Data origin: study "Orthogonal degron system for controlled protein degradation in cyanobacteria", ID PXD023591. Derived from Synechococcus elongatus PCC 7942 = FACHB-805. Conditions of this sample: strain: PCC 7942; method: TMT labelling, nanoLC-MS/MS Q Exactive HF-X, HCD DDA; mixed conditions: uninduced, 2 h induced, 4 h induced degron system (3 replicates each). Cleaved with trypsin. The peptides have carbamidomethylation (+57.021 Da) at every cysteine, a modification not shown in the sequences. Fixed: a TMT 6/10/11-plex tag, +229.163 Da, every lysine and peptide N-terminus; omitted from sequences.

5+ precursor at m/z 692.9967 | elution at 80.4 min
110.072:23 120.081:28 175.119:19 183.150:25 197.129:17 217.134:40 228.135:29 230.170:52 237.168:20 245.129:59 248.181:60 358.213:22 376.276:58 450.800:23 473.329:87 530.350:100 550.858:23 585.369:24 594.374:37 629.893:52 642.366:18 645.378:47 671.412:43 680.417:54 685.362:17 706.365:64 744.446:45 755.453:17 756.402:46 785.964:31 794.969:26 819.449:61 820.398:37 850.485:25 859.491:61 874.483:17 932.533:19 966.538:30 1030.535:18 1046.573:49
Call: AKIELSSATQTEINLPFITATQDGPK
ID confidence: 99%
Not ruled out: n/a
Modified residues: only the fixed ones | Formula: C146[13C]12H261N34[15N]3O48 | Theoretical neutral mass: 3459.9433 Da | Explained intensity: 69% | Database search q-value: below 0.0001 | Neutral mass: 3459.947 Da | Stretches of unproven order: A1-E4, L5-S6, I13-I18, T19-A20, T21-Q22
Matched peaks:
immonium F: 120.081
internal-PF-CO: 217.134
internal-IN: 228.135
whole tag: 230.170
y2 2+: 237.168
internal-PF: 245.129
internal-LPF: 358.213
y1: 376.276
b4 2+: 450.800
y2: 473.329
y3: 530.350
b6 2+: 550.858
b7-H2O 2+: 585.369
b7 2+: 594.374
b8 2+: 629.893
y4: 645.378
b9-H2O 2+: 671.412
b9 2+: 680.417
b10 2+: 744.446
b11-H2O 2+: 785.964
b11 2+: 794.969
b12-H2O 2+: 850.485
b12 2+: 859.491
y6: 874.483
y8: 1046.573